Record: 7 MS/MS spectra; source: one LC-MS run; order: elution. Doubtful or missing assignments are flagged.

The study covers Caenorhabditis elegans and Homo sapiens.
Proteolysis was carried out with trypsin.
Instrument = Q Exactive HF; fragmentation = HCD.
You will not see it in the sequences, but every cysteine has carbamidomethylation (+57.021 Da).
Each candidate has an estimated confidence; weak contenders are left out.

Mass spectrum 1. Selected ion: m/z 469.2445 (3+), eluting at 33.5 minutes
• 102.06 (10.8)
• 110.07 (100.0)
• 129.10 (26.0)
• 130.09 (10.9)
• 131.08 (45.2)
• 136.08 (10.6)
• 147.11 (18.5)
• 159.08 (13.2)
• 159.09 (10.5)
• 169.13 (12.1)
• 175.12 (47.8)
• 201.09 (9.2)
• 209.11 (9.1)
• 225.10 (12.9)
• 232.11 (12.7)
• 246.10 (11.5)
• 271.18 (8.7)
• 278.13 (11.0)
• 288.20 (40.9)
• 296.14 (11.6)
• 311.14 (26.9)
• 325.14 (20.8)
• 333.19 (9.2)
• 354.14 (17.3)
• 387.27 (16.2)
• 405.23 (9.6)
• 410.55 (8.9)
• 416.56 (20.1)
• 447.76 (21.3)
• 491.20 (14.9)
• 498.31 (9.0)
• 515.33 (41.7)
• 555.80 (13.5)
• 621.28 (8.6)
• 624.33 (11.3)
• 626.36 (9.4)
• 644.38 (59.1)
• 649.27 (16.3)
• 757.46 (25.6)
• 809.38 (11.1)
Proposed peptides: {"SAHSEHLEQVIR": "firm"}
Error: +0.5 ppm | Explained intensity: 76% | Cleavages seen: 9 of 11 | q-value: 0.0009 | Neutral mass: 1404.712 Da | Termini: one end was not made by the enzyme | Residues the ladder does not order: S1-A2, S4-E5
Marked peaks: 102.06: immonium E; 110.07: immonium H; 131.08: a2+; 159.08: b2+; 175.12: y1+; 225.10: int(HS); 271.18: y2-NH3+; 278.13: b3-H2O+; 288.20: y2+; 296.14: b3+; 325.14: b6++; 354.14: int(HSE); 387.27: y3+; 416.56: y10+++; 447.76: y7++; 491.20: int(HSEH); 498.31: y4-NH3+; 515.33: y4+; 555.80: y9++; 621.28: a6+; 624.33: y10++; 626.36: y5-H2O+; 644.38: y5+; 649.27: b6+; 757.46: y6+

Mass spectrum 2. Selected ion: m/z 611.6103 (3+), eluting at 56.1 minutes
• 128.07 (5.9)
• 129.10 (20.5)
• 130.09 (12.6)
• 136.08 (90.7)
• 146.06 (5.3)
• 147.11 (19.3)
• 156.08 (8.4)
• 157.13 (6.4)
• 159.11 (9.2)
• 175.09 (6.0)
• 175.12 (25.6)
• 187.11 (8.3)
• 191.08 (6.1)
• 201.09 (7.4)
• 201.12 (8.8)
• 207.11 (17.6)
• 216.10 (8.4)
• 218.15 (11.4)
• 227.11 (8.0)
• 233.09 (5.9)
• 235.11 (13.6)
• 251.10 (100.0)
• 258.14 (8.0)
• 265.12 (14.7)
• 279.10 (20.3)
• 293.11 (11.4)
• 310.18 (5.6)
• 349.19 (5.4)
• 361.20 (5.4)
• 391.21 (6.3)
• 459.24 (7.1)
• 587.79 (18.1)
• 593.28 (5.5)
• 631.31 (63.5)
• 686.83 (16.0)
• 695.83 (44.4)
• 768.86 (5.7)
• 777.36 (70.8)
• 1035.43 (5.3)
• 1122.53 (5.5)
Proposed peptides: {"DYYESGAEQEESLRR at M+1": "good"}
Explained intensity: 70% | Cleavages seen: 6 of 14 | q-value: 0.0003 | Neutral mass: 1831.809 Da (M+1 peak) | Residues the ladder does not order: D1-Y2, G6-E8, Q9-R14
Marked peaks: 136.08: immonium Y; 175.12: y1+; 201.09: int(AE); 201.12: int(SL); 216.10: int(SGA); 251.10: a2+; 265.12: int(YE-CO); 279.10: b2+; 293.11: int(YE); 459.24: y7++; 587.79: y10++; 631.31: y11++; 686.83: y12-H2O++; 695.83: y12++; 777.36: y13++

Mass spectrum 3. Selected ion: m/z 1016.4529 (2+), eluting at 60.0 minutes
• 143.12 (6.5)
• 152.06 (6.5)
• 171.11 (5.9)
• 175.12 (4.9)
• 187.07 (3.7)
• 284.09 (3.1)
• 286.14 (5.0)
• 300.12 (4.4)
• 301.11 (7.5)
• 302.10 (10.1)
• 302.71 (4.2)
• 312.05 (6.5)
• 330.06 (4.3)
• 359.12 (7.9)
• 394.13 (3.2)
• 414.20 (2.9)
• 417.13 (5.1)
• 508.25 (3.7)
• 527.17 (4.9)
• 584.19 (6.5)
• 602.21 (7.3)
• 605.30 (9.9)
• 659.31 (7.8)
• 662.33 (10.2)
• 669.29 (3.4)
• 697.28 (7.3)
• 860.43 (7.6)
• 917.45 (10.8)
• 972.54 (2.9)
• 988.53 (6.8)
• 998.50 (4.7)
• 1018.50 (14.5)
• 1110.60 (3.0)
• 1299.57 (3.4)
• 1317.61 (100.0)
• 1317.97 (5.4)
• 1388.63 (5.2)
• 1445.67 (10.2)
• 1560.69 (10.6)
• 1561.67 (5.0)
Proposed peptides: {"GIDGEDGAP[Oxidation]GETGPTGPP[Oxidation]GYR": "fair"}
Neutral mass: 2030.891 Da
Marked peaks: 143.12: a2+; 171.11: b2+; 175.12: y1+; 187.07: int(GE); 286.14: b3+; 300.12: int(P[Oxidation]GE); 359.12: int(GEDG); 417.13: int(DGED); 508.25: y4+; 605.30: y5+; 659.31: y13++; 662.33: y6+; 697.28: b8-H2O+; 860.43: y8+; 917.45: y9+; 1018.50: y10+; 1317.61: y13+; 1388.63: y14+; 1445.67: y15+; 1560.69: y16+

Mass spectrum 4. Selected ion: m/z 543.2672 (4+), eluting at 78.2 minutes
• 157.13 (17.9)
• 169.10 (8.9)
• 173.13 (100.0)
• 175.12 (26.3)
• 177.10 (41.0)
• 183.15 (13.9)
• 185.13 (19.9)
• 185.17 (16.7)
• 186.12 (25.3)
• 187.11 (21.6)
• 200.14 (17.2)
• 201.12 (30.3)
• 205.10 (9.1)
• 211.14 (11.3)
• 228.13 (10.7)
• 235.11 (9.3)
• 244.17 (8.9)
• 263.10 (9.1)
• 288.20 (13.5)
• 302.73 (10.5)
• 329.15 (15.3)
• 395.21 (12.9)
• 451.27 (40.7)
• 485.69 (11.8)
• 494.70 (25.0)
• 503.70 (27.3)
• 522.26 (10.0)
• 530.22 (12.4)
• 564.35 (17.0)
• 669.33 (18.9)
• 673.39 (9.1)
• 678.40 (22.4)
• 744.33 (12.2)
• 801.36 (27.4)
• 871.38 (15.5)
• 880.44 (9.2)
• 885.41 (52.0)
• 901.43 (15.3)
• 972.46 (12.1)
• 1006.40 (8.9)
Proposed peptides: {"GDQQHHDSTPLSSTNLYIR at M+1": "good"}
Explained intensity: 23% | Cleavages seen: 6 of 18 | Neutral mass: 2169.040 Da (M+1 peak) | Residues the ladder does not order: G1-T9, P10-T14
Marked peaks: 175.12: y1+; 288.20: y2+; 451.27: y3+; 494.70: b9-H2O++; 503.70: b9++; 564.35: y4+; 678.40: y5+; 1006.40: b9+

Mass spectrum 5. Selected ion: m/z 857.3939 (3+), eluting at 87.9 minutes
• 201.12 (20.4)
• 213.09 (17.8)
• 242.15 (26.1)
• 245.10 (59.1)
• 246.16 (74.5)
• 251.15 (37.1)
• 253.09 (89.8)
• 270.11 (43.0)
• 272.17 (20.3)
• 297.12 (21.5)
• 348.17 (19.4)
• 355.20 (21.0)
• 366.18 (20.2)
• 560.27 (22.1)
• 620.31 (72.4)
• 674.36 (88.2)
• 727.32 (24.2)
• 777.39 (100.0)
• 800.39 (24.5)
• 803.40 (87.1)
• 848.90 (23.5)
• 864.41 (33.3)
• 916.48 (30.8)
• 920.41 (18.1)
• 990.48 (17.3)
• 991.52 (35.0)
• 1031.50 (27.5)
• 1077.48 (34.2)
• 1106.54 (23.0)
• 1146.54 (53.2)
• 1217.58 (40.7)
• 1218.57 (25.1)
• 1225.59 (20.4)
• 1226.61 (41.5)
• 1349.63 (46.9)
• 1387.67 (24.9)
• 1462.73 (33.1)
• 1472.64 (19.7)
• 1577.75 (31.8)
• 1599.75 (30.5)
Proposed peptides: none found
Neutral mass: 2569.160 Da

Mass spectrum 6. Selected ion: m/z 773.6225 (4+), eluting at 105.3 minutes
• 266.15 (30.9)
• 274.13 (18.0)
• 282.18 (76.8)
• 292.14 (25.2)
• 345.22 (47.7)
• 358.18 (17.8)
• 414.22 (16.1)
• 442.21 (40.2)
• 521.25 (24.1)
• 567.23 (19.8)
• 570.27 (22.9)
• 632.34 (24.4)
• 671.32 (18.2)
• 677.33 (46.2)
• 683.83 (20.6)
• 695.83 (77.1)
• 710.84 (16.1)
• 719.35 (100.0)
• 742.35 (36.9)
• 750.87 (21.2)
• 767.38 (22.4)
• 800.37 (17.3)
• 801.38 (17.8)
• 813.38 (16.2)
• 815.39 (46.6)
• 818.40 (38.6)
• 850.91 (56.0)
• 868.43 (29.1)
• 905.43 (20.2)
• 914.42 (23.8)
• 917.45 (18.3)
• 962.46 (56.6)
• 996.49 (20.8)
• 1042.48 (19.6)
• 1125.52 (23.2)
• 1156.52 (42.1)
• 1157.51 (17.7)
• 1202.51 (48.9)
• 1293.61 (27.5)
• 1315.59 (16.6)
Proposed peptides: {"GPHPTEELHVAGQFEAPPAYGSGETADGLR at M+1": "good"}
Explained intensity: 48% | Cleavages seen: 13 of 29 | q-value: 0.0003 | Neutral mass: 3090.461 Da (M+1 peak) | Residues the ladder does not order: G1-H3, P4-Q13, P18-A19, G23-E24, A26-D27, G28-R30
Marked peaks: 266.15: y5++; 274.13: b3-H2O+; 292.14: b3+; 345.22: y3+; 632.34: y6+; 677.33: b13++; 695.83: y14++; 742.35: b14-NH3++; 750.87: b14++; 801.38: y8-NH3+; 815.39: b15++; 818.40: y8+; 850.91: b16++; 905.43: y9+; 962.46: y10+; 1125.52: y11+; 1293.61: y13+

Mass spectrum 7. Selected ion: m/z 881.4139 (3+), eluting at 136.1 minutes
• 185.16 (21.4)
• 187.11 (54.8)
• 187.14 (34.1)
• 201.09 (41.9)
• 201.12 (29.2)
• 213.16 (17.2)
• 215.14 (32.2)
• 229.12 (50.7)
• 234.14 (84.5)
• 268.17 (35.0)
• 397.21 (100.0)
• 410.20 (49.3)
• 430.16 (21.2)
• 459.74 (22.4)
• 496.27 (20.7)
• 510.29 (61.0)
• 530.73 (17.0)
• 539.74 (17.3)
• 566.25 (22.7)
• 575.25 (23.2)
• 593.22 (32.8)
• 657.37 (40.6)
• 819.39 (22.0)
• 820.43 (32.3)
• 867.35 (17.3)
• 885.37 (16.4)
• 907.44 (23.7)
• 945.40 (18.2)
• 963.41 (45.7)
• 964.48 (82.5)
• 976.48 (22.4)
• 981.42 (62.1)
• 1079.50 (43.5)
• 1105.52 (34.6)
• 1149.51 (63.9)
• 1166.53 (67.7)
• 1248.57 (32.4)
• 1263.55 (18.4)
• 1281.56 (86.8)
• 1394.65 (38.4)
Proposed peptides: {"N[Deamidated]LTQCYEQLSLNDRSDLMIDGR": "speculative", "LSVQTHSTDDYINANYMPGYHSK at M+1": "speculative"}
Neutral mass: 2641.220 Da
Marked peaks under the best match: 201.12: a2+; 229.12: b2+; 410.20: y7++; 819.39: y7+